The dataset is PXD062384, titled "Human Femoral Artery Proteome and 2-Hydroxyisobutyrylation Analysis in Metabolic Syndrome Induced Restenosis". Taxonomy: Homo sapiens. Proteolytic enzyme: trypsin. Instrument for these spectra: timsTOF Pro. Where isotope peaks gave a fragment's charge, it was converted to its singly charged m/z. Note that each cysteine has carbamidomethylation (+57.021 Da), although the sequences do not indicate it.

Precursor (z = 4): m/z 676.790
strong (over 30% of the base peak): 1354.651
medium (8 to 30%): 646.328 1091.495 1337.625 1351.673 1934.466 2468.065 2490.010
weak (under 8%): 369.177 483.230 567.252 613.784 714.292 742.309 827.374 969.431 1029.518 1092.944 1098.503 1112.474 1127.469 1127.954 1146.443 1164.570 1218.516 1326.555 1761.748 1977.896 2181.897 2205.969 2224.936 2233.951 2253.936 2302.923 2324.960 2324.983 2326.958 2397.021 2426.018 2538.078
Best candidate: no peptide assigned
Measured neutral mass: 2703.131 Da